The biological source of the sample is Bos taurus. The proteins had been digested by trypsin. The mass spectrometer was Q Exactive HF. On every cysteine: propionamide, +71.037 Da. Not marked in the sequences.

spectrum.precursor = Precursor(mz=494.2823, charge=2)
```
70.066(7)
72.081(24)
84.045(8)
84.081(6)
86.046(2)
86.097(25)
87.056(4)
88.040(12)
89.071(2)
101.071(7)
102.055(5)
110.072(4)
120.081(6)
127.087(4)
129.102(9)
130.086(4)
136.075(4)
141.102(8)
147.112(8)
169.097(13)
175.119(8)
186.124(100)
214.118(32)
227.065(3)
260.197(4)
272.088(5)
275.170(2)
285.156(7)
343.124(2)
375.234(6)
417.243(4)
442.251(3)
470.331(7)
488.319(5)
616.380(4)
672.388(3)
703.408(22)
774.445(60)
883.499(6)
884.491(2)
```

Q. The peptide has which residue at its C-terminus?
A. The residue is arginine (R).

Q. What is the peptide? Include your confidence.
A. {"NVASQLSIR": "confident"}

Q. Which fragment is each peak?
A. 72.081 imm(V); 84.045 imm(Q-NH3); 86.097 imm(L/I); 87.056 a1; 101.071 imm(Q); 175.119 y1; 186.124 a2; 214.118 b2; 285.156 b3; 375.234 y3; 488.319 y4; 616.380 y5; 703.408 y6; 774.445 y7

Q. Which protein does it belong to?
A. Large ribosomal subunit protein mL45 (MRPL45, Q3T142), residues 115 to 123.

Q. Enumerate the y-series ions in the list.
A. y1, y3, y4, y5, y6 and y7.

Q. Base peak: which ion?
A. Identity of m/z 186.124: a2 - the first 2 residues (NV), charge 1+, minus CO.